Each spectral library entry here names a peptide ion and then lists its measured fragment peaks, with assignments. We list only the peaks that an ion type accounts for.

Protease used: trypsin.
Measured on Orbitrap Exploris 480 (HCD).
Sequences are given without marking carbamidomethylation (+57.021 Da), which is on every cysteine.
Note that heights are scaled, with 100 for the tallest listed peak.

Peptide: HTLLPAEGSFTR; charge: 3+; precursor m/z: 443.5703
    102.055[63.1] "imm(E)"
    110.071[50.7] "imm(H)"
    120.081[89.7] "imm(F)"
    175.118[36.6] "y1"
    203.118[20.2] "y3-H2O 2+"
    276.167[14.2] "y2"
    298.139[11.3] "PAE internal"
    352.199[17.1] "b3"
    423.235[16.6] "y3"
    465.281[100.0] "b4"
    510.266[14.7] "y4"
    567.288[69.4] "y5"
    633.372[23.6] "b6"
    678.322[21.3] "y6-H2O"
    696.330[39.7] "y6"
    767.366[18.3] "y7"
P(correct): 99%

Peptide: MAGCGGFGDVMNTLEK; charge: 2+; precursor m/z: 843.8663
    102.055[11.4] "imm(E)"
    104.053[25.4] "imm(M)"
    129.102[20.1] "y1-H2O"
    130.086[8.6] "y1-NH3"
    133.042[15.3] "imm(C(cam))"
    147.112[22.7] "y1"
    175.090[24.0] "a2"
    203.084[19.8] "b2"
    260.107[18.5] "b3"
    275.080[8.3] "GCG internal"
    276.155[14.3] "y2"
    289.096[7.5] "AGC internal"
    389.237[13.4] "y3"
    392.141[14.6] "a4"
    420.136[12.3] "b4"
    490.286[13.0] "y4"
    604.331[20.0] "y5"
    714.318[7.5] "y13 2+"
    735.371[30.4] "y6"
    834.437[25.8] "y7"
    949.470[16.1] "y8"
    1006.485[82.5] "y9"
    1153.554[28.2] "y10"
    1210.589[100.0] "y11"
    1267.597[73.9] "y12"
    1427.634[10.0] "y13"
    1484.656[21.4] "y14"
P(correct): 99%